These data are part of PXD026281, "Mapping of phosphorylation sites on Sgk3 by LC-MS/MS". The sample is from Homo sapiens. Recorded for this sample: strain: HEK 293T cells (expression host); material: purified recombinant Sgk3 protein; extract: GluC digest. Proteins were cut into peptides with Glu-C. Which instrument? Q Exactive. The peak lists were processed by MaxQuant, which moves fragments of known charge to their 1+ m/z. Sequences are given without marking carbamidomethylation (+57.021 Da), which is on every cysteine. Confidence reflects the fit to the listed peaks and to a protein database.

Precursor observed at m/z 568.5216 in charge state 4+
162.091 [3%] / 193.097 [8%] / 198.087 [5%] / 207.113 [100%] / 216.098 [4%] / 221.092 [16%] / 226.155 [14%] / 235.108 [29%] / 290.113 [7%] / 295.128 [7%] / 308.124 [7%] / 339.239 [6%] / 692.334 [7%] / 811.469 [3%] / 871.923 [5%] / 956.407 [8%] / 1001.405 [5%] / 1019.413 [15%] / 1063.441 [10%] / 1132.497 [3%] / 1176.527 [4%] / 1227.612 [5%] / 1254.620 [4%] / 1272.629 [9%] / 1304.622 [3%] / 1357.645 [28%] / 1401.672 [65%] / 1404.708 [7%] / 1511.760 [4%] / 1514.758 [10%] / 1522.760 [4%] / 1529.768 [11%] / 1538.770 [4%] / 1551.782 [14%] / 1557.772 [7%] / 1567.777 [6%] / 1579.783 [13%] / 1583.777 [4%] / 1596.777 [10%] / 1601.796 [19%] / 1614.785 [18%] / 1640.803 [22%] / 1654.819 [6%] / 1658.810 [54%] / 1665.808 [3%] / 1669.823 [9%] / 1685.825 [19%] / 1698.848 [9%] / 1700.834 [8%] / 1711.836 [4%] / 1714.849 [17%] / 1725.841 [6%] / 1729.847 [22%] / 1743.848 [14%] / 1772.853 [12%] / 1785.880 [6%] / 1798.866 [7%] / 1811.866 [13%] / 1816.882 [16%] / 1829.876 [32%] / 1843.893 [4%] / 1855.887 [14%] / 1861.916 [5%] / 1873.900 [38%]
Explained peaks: no ion series assigned
Candidates: unassigned
Measured neutral mass: 2270.057 Da